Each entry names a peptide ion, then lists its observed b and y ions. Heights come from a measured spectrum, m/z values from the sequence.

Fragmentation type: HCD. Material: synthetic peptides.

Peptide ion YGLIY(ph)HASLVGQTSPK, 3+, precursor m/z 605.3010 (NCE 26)
147.113  2% (y1), 221.092  25% (b2), 244.166  12% (y2), 331.198  4% (y3), 334.176  14% (b3)
358.701  5% (y7²⁺), 414.178  8% (b6²⁺), 432.245  5% (y4), 449.697  6% (b7²⁺), 493.213  8% (b8²⁺)
549.755  9% (b9²⁺), 560.304  4% (y5), 562.807  5% (y11²⁺), 599.289  15% (b10²⁺), 617.325  57% (y6)
684.321  39% (y12²⁺), 716.394  30% (y7), 740.863  62% (y13²⁺), 797.405  49% (y14²⁺), 825.916  100% (y15²⁺)
827.349  3% (b6), 829.478  9% (y8), 916.510  15% (y9), 985.418  6% (b8), 987.547  6% (y10)
1098.502  7% (b9), 1124.606  3% (y11), 1197.570  1% (b10)

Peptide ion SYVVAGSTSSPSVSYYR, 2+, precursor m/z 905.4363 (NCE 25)
175.119  9% (y1), 251.103  51% (b2), 338.182  4% (y2), 350.171  100% (b3), 449.239  31% (b4)
501.246  8% (y3), 520.277  23% (b5), 577.298  13% (b6), 588.278  26% (y4), 664.330  11% (b7)
681.320  5% (y13²⁺), 687.346  4% (y5), 730.854  15% (y14²⁺), 765.378  4% (b8), 774.378  5% (y6)
780.389  5% (y15²⁺), 852.410  5% (b9), 871.431  73% (y7), 939.442  5% (b10), 958.463  51% (y8)
1045.495  56% (y9), 1146.543  44% (y10), 1233.575  34% (y11), 1290.596  99% (y12), 1361.633  77% (y13)
1460.702  20% (y14)

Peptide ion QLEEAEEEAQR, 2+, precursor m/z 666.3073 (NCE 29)
175.119  18% (y1), 242.150  25% (b2), 303.178  12% (y2), 371.193  11% (b3), 374.215  27% (y3)
500.235  3% (b4), 503.257  33% (y4), 602.278  3% (y10²⁺), 632.300  50% (y5), 761.342  74% (y6)
832.380  85% (y7), 961.422  54% (y8), 1090.465  100% (y9), 1157.496  1% (b10), 1203.549  11% (y10)

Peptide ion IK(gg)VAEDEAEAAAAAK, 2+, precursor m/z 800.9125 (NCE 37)
147.113  61% (y1), 218.150  65% (y2), 289.187  67% (y3), 356.229  46% (b2), 360.224  95% (y4)
431.261  75% (y5), 450.227  10% (b7²⁺), 455.298  46% (b3), 485.746  19% (b8²⁺), 502.298  73% (y6)
550.267  19% (b9²⁺), 585.786  13% (b10²⁺), 631.341  24% (y7), 702.378  34% (y8), 831.421  27% (y9)
899.447  26% (b7), 946.448  41% (y10), 970.484  18% (b8), 1075.490  34% (y11), 1146.527  100% (y12)
1245.596  85% (y13)

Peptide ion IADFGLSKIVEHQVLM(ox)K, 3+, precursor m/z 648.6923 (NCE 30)
147.113  9% (y1), 185.128  43% (b2), 294.148  15% (y2), 300.155  39% (b3), 386.213  5% (y6²⁺)
407.232  11% (y3), 447.224  1% (b4), 450.734  1% (y7²⁺), 504.245  6% (b5), 506.301  8% (y4)
556.810  4% (y9²⁺), 587.329  20% (b11²⁺), 617.329  5% (b6), 620.858  6% (y10²⁺), 634.359  10% (y5)
655.859  4% (b12²⁺), 664.374  23% (y11²⁺), 719.888  6% (b13²⁺), 720.916  11% (y12²⁺), 749.427  58% (y13²⁺)
769.422  7% (b14²⁺), 771.418  12% (y6), 822.961  44% (y14²⁺), 825.964  3% (b15²⁺), 832.456  5% (b8)
880.474  100% (y15²⁺), 899.482  1% (b16²⁺), 900.461  10% (y7), 915.993  79% (y16²⁺), 945.540  3% (b9)
999.529  12% (y8), 1112.613  10% (y9), 1173.651  1% (b11), 1240.708  2% (y10), 1327.740  3% (y11)
1537.837  1% (b14)

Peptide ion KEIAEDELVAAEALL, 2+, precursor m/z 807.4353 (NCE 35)
132.102  7% (y1), 245.186  56% (y2), 258.145  5% (b2), 316.223  3% (y3), 371.229  10% (b3)
408.193  5% (b7²⁺), 442.266  10% (b4), 445.266  2% (y4), 464.735  33% (b8²⁺), 514.269  98% (b9²⁺)
549.787  99% (b10²⁺), 571.309  20% (b5), 585.306  28% (b11²⁺), 649.827  5% (b12²⁺), 686.336  12% (b6)
815.378  34% (b7), 928.462  100% (b8), 1027.531  86% (b9), 1098.568  51% (b10), 1169.605  29% (b11)
1298.647  10% (b12), 1369.685  9% (b13)

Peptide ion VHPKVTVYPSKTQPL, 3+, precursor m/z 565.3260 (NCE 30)
132.102  3% (y1), 229.155  57% (y2), 237.135  100% (b2), 331.703  2% (b6²⁺), 357.213  5% (y3)
381.237  4% (b7²⁺), 385.724  46% (y7²⁺), 462.769  5% (b8²⁺), 467.256  12% (y8²⁺), 561.351  5% (b5)
586.356  3% (y5), 662.398  7% (b6), 673.388  13% (y6), 729.422  28% (y13²⁺), 733.412  7% (b13²⁺)
761.467  9% (b7), 770.441  81% (y7), 924.530  9% (b8), 933.504  16% (y8), 1032.572  2% (y9)
1133.620  3% (y10), 1232.688  3% (y11)

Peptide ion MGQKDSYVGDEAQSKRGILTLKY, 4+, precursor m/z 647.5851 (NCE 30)
182.081  32% (y1), 189.069  4% (b2), 310.176  15% (y2), 317.128  5% (b3), 405.676  7% (b7²⁺)
423.260  3% (y3), 445.223  2% (b4), 455.210  4% (b8²⁺), 459.945  3% (y12³⁺), 483.721  1% (b9²⁺)
502.959  4% (y13³⁺), 524.308  3% (y4), 560.309  14% (y15³⁺), 589.866  4% (y10²⁺), 593.332  12% (y16³⁺)
605.756  2% (b11²⁺), 637.392  2% (y5), 647.282  8% (b6), 653.896  7% (y11²⁺), 689.414  14% (y12²⁺)
722.360  1% (b20³⁺), 753.936  15% (y13²⁺), 757.737  5% (y20³⁺), 760.055  3% (b21³⁺), 800.424  2% (y21³⁺)
802.753  8% (b22³⁺), 810.345  52% (b7), 819.431  14% (y22³⁺), 839.960  100% (y15²⁺), 889.494  15% (y16²⁺)
909.413  6% (b8), 966.435  2% (b9), 971.026  1% (y17²⁺), 1072.055  2% (y19²⁺), 1081.462  3% (b10)

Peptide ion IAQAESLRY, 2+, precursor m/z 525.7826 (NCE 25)
182.081  7% (y1), 185.128  39% (b2), 313.187  34% (b3), 334.174  2% (y5²⁺), 338.182  15% (y2)
384.224  10% (b4), 433.722  50% (y7²⁺), 435.246  9% (b8²⁺), 451.266  10% (y3), 469.241  14% (y8²⁺)
513.267  4% (b5), 538.298  34% (y4), 600.299  1% (b6), 667.341  49% (y5), 738.378  100% (y6)
866.437  70% (y7), 869.484  3% (b8), 937.474  47% (y8)